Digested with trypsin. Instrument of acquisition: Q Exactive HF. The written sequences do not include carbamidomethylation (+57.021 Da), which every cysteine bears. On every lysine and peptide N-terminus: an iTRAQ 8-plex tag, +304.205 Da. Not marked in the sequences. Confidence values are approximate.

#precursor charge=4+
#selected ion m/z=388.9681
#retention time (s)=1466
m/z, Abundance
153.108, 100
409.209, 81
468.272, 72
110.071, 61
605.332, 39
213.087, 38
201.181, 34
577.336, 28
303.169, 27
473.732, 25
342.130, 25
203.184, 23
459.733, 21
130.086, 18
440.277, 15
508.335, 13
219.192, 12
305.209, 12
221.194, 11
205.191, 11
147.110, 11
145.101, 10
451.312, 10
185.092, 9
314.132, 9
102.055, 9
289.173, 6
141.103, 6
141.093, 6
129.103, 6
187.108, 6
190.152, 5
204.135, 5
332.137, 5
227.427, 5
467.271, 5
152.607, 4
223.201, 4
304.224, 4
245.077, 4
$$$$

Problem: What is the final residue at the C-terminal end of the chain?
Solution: Lysine, symbol K.

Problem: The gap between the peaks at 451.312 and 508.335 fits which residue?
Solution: The interval measures 57.023 and matches glycine (G), residue mass 57.021.

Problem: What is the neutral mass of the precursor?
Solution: Subtract 1.00728 from the m/z and multiply the result by 4: 1551.843 Da.

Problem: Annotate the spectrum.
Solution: 451.31 (y_1), 508.34 (y_2), 468.27 (b_1), 605.33 (b_2), 303.17 (b_2++), 409.21 (b_4++), 473.73 (b_5++), 440.28 (a_1), 577.34 (a_2), 185.09 (int. PD-CO), 213.09 (int. PD), 245.08 (int. DE), 342.13 (int. PDE), 102.06 (imm. E), 110.07 (imm. H), 305.21 (cleaved tag)

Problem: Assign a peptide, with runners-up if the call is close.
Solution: YHPDEVGK
Match probability: 99%

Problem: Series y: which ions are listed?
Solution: y1 and y2.

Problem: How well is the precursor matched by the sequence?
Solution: Since the calculated m/z is 388.9699, the error works out to -4.7 ppm.

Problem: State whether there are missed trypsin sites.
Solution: None.